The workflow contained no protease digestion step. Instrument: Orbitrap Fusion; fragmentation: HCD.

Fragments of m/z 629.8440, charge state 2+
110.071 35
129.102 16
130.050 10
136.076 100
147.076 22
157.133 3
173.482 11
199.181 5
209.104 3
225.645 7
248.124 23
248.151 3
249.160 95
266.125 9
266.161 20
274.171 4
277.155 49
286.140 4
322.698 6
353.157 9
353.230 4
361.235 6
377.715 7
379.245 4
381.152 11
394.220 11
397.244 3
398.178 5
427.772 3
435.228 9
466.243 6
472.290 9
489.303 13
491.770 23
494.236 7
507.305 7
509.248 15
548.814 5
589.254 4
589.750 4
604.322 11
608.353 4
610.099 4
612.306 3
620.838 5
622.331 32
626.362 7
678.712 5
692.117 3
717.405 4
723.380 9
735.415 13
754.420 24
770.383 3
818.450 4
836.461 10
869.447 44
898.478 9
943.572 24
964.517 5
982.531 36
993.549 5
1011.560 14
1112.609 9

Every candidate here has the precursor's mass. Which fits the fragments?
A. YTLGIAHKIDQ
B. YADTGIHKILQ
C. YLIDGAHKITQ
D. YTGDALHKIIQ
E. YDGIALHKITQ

Answer: C (YLIDGAHKITQ).

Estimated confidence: 0.99
Peak identities:
- 147.076: y1
- 248.124: y2
- 489.303: y4
- 626.362: y5
- 754.420: y7
- 377.715: y7++
- 869.447: y8
- 435.228: y8++
- 982.531: y9
- 491.770: y9++
- 277.155: b2
- 770.383: b7
- 898.478: b8
- 1011.560: b9
- 1112.609: b10
- 130.050: y1-NH3
- 608.353: y5-H2O
- 964.517: y9-H2O
- 993.549: b9-H2O
- 249.160: a2
- 620.838: precursor-H2O++
- 209.104: internal AH
- 266.125: internal GAH
- 266.161: internal HK
- 286.140: internal IDG
- 379.245: internal HKI
- 381.152: internal DGAH
- 394.220: internal GAHK
- 110.071: imm(H)
- 136.076: imm(Y)